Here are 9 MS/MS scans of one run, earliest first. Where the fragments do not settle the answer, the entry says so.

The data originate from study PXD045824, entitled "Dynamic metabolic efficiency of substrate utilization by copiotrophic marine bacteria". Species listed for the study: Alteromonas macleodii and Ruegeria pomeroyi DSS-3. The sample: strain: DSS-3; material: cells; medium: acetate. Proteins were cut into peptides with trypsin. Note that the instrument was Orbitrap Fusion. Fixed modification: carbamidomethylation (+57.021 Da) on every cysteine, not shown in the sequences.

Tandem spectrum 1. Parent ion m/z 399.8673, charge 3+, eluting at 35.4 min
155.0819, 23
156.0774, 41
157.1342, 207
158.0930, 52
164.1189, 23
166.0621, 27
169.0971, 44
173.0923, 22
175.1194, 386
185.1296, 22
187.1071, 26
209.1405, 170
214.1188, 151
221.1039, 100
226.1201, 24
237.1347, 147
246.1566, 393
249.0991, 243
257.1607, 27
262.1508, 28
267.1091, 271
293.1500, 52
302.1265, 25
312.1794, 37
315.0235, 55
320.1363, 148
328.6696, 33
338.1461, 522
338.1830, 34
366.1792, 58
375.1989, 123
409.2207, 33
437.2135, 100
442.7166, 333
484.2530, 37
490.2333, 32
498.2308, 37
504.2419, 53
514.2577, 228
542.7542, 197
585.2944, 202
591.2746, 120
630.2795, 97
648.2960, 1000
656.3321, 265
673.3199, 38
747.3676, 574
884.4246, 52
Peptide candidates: not identified

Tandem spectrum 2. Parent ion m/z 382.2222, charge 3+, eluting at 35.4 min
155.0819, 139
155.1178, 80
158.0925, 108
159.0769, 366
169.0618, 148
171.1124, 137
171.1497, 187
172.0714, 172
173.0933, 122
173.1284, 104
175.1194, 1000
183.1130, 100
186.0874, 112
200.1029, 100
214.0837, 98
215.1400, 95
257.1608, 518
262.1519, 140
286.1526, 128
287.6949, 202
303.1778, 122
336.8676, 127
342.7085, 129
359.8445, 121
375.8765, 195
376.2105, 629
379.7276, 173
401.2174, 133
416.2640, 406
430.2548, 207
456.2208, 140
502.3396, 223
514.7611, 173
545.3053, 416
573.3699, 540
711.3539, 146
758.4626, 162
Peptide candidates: unknown

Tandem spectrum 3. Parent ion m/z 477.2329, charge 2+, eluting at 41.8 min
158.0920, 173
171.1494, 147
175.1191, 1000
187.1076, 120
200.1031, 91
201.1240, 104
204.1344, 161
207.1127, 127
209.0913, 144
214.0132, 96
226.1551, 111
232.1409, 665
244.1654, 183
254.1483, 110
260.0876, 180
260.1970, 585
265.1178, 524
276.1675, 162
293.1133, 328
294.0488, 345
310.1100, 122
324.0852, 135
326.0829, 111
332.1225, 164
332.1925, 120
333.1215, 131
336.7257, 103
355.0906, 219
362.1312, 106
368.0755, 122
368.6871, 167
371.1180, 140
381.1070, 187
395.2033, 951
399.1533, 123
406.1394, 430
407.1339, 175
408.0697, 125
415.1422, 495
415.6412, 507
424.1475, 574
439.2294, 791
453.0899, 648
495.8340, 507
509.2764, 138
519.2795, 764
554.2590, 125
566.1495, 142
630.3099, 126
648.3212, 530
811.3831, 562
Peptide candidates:
- AAYESGDLK	85%
Formula: C41H64N10O16; Mass error: +1.1 ppm; Share of listed intensity explained: 17%; Bonds covered: 4 of 8; From protein: Hydrolase, putative (SPO3698, Q5LM66); Species: Ruegeria pomeroyi
Labelled peaks: 260.20 y2, 519.28 y5, 630.31 y6-H2O, 648.32 y6, 811.38 y7

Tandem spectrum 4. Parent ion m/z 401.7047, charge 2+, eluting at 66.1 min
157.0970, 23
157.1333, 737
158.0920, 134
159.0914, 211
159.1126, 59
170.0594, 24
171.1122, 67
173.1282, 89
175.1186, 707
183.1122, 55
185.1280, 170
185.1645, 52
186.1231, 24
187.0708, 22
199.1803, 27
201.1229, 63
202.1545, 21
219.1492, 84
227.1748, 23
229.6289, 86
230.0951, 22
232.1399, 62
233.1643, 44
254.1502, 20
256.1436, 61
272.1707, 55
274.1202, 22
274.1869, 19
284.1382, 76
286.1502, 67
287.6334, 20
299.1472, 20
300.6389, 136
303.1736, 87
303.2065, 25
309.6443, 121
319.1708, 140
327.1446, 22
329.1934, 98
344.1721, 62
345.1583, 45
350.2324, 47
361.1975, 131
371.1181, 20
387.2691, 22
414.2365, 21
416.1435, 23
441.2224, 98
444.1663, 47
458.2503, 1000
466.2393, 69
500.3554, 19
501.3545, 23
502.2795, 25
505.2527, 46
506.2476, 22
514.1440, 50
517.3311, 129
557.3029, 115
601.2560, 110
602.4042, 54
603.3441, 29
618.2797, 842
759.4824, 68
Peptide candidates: no reliable match

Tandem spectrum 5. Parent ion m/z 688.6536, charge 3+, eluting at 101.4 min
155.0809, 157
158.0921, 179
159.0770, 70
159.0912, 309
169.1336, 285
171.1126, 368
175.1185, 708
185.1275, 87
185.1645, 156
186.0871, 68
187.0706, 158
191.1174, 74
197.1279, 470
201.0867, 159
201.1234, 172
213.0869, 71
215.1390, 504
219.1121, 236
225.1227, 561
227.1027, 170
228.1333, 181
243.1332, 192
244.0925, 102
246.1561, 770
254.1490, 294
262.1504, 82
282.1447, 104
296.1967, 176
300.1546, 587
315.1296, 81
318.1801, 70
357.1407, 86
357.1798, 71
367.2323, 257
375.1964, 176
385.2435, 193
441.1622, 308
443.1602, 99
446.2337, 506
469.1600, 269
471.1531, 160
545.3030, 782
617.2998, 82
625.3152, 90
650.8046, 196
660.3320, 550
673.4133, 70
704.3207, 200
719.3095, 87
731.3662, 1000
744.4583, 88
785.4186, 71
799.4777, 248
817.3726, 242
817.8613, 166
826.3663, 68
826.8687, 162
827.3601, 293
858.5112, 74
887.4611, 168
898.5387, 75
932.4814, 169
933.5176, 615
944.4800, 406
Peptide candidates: no reliable match

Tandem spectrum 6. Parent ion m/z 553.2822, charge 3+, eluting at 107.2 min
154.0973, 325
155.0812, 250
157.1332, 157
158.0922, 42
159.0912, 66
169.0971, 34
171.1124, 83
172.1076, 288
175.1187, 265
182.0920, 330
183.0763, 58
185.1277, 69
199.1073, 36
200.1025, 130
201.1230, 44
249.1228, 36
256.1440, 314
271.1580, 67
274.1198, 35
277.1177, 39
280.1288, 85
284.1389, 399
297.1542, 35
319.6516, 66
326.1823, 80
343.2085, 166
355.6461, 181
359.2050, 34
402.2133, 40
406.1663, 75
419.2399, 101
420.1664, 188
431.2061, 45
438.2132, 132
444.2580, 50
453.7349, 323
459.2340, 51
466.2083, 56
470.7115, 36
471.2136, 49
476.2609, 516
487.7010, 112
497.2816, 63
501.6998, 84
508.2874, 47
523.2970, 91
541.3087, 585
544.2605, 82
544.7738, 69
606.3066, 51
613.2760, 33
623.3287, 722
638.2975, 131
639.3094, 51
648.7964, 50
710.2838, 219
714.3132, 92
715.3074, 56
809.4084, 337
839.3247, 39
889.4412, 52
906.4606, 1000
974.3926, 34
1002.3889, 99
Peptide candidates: no reliable match

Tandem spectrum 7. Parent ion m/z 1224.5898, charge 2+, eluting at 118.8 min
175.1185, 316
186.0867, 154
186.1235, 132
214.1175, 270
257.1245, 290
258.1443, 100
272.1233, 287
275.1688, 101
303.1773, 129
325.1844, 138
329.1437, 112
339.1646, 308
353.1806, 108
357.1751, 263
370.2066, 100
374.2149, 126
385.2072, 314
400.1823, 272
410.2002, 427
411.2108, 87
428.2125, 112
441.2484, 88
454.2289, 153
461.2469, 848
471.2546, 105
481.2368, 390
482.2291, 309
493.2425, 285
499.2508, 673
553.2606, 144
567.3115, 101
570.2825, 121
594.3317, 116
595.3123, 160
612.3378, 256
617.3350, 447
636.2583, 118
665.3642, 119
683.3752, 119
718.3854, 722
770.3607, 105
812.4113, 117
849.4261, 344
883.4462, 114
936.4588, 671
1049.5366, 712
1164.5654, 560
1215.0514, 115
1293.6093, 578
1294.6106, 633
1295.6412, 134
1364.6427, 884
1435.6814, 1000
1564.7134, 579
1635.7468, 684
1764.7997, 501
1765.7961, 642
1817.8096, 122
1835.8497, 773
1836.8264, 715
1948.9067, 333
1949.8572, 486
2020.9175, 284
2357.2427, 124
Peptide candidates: unknown

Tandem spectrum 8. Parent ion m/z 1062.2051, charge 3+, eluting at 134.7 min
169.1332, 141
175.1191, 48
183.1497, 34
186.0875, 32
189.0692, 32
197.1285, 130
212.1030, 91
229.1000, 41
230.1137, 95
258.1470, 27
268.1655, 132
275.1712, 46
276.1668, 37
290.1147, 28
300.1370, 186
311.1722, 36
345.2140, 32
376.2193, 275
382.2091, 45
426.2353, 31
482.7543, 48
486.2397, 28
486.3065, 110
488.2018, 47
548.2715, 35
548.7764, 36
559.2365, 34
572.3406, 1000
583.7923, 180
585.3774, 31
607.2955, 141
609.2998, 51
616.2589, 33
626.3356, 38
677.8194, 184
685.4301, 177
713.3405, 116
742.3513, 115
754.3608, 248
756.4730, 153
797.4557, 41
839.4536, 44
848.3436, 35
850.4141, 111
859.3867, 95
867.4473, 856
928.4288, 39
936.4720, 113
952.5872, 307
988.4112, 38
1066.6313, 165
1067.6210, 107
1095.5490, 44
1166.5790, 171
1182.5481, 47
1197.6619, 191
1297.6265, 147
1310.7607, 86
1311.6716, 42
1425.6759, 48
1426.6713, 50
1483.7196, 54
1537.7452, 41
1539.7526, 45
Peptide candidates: none found
Some peaks fit a peptide that may have been co-isolated: HGINNAFLPMAMGAGMTSAIMNPVALPVTQK, charge 3, m/z 1061.53; its peaks: 275.17 y2, 376.22 y3, 572.34 y5, 607.30 b6, 754.36 b7, 867.45 b8, 952.59 y9, 1066.63 y10, 1166.58 b11, 1197.66 y11, 1297.63 b12, 1425.68 b14

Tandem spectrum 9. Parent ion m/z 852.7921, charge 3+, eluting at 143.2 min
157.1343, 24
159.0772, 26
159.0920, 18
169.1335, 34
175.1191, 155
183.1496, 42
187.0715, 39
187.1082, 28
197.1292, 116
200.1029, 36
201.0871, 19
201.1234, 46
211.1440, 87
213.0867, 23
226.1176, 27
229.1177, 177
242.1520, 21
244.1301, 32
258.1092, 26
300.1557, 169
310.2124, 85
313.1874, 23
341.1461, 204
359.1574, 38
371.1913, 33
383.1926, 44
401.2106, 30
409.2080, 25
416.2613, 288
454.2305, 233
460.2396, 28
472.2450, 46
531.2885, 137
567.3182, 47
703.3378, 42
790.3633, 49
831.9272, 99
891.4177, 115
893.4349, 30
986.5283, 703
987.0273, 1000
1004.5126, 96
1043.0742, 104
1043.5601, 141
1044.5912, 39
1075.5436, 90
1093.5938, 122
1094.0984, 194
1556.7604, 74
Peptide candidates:
- AEGITLREACLKQGLDAALVDSLL	60%
Labelled peaks: 201.09 b2, 258.11 b3, 300.16 int(EGI), 371.19 b4, 454.23 b5-H2O, 472.25 b5, 567.32 b6-H2O, 986.53 y18 2+, 987.03 y18 2+ isotope, 1043.07 y19 2+, 1093.59 y20 2+, 1094.10 y20 2+ isotope